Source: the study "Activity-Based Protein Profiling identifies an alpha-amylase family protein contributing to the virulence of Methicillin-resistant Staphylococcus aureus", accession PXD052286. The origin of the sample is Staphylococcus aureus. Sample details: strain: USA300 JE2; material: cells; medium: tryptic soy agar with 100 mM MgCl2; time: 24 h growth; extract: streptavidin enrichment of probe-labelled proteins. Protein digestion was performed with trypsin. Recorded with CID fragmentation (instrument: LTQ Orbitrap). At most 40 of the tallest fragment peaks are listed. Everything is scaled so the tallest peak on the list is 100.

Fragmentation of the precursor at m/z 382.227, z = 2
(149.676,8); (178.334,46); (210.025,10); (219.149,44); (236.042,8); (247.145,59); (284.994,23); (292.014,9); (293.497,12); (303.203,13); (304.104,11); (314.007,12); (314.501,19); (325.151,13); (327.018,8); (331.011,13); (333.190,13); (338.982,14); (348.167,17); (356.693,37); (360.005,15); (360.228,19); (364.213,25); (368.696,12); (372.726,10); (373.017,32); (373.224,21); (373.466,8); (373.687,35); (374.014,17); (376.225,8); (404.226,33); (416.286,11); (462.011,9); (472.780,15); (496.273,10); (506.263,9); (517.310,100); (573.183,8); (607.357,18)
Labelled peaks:
y3+ +TGR 333.190
y4+ +A 404.226
y5+ +L 517.310
b2+ +VF 247.145
b3+ +L 360.228
a2+ 219.149
parent-H2O++ 373.224
Ranking:
* VFLATGR (medium, 75%)
Observed mass: 762.439 Da